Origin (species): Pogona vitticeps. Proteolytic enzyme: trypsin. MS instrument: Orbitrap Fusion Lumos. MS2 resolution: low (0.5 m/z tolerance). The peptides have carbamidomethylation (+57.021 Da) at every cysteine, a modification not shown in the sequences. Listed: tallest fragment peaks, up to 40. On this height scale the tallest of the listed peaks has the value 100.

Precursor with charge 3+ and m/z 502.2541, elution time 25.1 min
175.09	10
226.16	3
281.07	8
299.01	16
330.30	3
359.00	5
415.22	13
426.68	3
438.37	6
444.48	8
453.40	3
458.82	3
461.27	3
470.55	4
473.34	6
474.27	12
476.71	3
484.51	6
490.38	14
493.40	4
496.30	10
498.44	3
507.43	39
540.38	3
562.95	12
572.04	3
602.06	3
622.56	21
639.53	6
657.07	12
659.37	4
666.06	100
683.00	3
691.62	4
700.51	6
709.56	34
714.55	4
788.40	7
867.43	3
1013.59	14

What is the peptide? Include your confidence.
SSSTEPKEGKPTEK (prob. 99%)

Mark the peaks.
175.09: b2
330.30: y6^2
444.48: y12^3
458.82: y8^2
474.27: y4
496.30: precursor-H2O^3
498.44: y9-H2O^2
507.43: y9^2
562.95: y10-H2O^2
572.04: y10^2
622.56: y11^2
657.07: y12-H2O^2
659.37: y6
666.06: y12^2
709.56: y13^2
788.40: y7
1013.59: y9

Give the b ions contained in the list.
b2.

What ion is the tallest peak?
The annotation at m/z 666.06 is y12^2, which stands for the last 12 residues (STEPKEGKPTEK), charge 2+.

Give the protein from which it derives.
Neurofilament heavy polypeptide (NEFH, A0A6J0UED7), residues 900 to 913.